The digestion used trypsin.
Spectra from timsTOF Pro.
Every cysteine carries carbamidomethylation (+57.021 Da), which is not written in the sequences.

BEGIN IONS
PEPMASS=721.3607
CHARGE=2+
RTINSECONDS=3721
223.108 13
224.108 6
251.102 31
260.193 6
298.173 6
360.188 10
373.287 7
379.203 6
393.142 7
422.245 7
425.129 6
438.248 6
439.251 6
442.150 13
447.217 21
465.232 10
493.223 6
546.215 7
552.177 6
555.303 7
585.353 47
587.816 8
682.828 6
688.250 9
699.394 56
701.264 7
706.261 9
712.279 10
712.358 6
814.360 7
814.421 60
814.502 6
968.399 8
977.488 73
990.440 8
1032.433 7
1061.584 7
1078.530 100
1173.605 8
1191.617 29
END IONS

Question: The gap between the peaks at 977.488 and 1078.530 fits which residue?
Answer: Here the gap is 101.042, a match for threonine (T) with its residue mass of 101.048.

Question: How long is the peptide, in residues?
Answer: It has 12 residues.

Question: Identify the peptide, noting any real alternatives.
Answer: SYLTYDNPDILK (99%)

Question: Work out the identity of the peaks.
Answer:
260.193 → y2
373.287 → y3
585.353 → y5
699.394 → y6
814.421 → y7
977.488 → y8
1078.530 → y9
1191.617 → y10
251.102 → b2
465.232 → b4
1173.605 → y10-H2O
447.217 → b4-H2O
223.108 → a2
712.358 → prec-H2O^2
439.251 → int PDIL
442.150 → int DNPD
493.223 → int LTYD

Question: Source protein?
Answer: Pikachurin (EGFLAM, A3KN33), residues 845 to 856.

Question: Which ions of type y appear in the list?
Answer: y2, y3, y5, y6, y7, y8, y9 and y10.